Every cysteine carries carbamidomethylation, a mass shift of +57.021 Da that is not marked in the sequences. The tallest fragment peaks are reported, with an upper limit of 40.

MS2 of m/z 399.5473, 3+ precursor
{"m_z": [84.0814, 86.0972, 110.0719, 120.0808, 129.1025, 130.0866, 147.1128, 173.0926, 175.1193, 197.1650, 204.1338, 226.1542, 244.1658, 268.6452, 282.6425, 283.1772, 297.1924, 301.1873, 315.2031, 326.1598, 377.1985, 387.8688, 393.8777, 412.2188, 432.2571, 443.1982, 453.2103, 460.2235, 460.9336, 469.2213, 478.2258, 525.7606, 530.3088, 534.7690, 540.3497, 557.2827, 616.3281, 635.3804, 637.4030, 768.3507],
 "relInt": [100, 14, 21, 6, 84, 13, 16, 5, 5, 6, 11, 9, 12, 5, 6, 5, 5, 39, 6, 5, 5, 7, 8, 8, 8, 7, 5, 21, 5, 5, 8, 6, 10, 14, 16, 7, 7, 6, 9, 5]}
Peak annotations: 147.11 -> y1 | 204.13 -> y2 | 301.19 -> y3 | 616.33 -> y6 | 377.20 -> y7 2+ | 478.23 -> y9 2+ | 534.77 -> y10 2+ | 525.76 -> b10 2+ | 129.10 -> y1-H2O | 130.09 -> y1-NH3 | 283.18 -> y3-H2O | 412.22 -> y4-H2O | 469.22 -> y9-H2O 2+ | 282.64 -> b5-NH3 2+ | 326.16 -> b6-NH3 2+ | 453.21 -> internal LSDH | 84.08 -> immonium K-NH3 | 86.10 -> immonium L/I | 110.07 -> immonium H
Peptide: KLSDHSVEPGK
Confidence: 0.99
PTMs: none
Elemental formula: C51H85N15O18
Error: +0.3 ppm
Share of listed intensity explained: 69%
Bonds covered: 7 of 10
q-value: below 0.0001
Species: Mus musculus
Precursor neutral mass: 1195.620 Da
Residues the ladder does not order: S3-D4, S6-E8

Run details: Sample source (organism): Mus musculus. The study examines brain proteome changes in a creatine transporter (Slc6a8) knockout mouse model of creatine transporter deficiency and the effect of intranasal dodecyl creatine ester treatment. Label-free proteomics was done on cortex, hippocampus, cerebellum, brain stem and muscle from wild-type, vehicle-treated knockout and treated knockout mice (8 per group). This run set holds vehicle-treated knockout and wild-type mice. Tissue proteins run briefly into an SDS-PAGE gel, single band excised, trypsin digested; label-free shotgun LC-MS/MS on a Q Exactive HF; Mascot search against mouse SwissProt. Cleavage enzyme: trypsin. How were the spectra acquired? On Q Exactive HF, using HCD.